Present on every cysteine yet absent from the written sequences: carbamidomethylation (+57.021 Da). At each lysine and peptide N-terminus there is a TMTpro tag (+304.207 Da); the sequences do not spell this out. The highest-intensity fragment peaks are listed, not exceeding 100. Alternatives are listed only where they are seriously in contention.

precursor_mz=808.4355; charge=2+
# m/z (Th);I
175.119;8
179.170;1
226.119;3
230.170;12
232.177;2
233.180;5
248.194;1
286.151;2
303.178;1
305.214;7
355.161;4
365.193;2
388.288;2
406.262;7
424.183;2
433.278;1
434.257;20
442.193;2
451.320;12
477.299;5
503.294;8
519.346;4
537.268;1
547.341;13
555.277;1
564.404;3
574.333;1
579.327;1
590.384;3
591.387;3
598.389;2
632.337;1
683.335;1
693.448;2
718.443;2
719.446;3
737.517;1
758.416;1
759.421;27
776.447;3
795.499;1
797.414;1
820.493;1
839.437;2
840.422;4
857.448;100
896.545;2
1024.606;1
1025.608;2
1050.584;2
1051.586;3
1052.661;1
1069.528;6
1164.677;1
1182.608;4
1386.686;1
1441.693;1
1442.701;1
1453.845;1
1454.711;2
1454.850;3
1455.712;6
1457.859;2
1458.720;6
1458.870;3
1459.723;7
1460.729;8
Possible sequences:
  ELPDPQESIQR - 99%
Share of listed intensity explained: 64% | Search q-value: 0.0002
Annotated peaks:
| m/z | ion |
|---|---|
| 857.448 | y7 |
| 759.421 | b4 |
| 434.257 | b1 |
| 547.341 | b2 |
| 503.294 | y4 |
| 175.119 | y1 |
| 406.262 | a1 |
| 305.214 | intact tag |
| 1069.528 | y9 |
| 840.422 | y7-NH3 |
| 1182.608 | y10 |
| 355.161 | int(PQE) |
| 519.346 | a2 |
| 226.119 | int(PQ) |
| 839.437 | y7-H2O |
| 286.151 | y2-NH3 |
| 442.193 | int(PQES) |
| 303.178 | y2 |
| 632.337 | y5 |
| 555.277 | int(PQESI) |
| 683.335 | int(PQESIQ) |

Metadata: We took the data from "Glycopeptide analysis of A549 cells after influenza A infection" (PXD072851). The sample: organism: Homo sapiens; influenza A virus; strain: A549; material: cells; fraction: F14. Digestion: trypsin. Fragmentation method: HCD.